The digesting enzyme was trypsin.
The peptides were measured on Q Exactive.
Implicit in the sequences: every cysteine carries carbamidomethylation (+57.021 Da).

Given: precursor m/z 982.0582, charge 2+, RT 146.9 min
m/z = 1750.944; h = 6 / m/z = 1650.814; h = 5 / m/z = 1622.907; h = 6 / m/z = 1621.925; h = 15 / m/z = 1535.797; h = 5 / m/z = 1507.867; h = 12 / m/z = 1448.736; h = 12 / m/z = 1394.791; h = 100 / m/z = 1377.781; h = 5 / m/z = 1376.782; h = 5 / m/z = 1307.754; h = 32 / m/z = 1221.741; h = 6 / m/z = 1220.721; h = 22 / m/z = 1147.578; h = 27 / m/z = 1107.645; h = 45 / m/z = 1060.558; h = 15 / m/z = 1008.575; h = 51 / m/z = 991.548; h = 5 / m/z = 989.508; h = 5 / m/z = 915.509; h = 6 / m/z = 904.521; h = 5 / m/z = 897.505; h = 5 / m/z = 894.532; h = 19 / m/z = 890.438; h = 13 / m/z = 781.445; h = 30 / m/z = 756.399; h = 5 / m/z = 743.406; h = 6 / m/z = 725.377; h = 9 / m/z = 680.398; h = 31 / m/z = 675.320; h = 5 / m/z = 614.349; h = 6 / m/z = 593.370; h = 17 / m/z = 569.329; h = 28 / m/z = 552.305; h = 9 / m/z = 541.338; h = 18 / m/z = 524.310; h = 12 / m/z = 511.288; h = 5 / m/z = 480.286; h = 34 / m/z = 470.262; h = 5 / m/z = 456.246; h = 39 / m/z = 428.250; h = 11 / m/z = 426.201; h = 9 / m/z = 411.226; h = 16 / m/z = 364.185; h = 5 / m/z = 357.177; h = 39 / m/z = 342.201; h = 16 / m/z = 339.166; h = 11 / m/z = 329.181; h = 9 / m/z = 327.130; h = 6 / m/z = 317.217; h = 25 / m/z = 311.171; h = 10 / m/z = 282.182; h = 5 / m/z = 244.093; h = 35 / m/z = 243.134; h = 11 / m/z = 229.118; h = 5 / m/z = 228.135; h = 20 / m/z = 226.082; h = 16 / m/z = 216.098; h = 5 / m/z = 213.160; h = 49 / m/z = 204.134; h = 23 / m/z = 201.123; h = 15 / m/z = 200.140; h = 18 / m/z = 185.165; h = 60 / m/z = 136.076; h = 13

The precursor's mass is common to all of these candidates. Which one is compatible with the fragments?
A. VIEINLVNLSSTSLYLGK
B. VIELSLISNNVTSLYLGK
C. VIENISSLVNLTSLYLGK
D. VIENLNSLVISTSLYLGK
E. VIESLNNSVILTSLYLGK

Candidate C. Ion types: b and y; matched: 12 for A, 10 for B, 20 for C, 14 for D and 12 for E.

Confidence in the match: near certain, 99%
Peak assignments: 136.076 immonium Y; 185.165 a2; 200.140 internal NI-CO; 201.123 internal IS; 204.134 y2; 213.160 b2; 216.098 internal EN-CO; 226.082 internal EN-H2O; 228.135 internal NI; 243.134 internal IE; 244.093 internal EN; 311.171 internal NLT-H2O; 317.217 y3; 329.181 internal NLT; 339.166 internal IEN-H2O; 342.201 b3; 357.177 internal IEN; 364.185 internal SLY; 428.250 a4; 456.246 b4; 470.262 internal IENI; 480.286 y4; 541.338 a5; 552.305 b5-NH3; 569.329 b5; 593.370 y5; 680.398 y6; 725.377 b7-H2O; 743.406 b7; 781.445 y7; 894.532 y8; 991.548 y9-NH3; 1008.575 y9; 1107.645 y10; 1220.721 y11; 1307.754 y12; 1376.782 y13-H2O; 1377.781 y13-NH3; 1394.791 y13; 1507.867 y14; 1621.925 y15; 1750.944 y16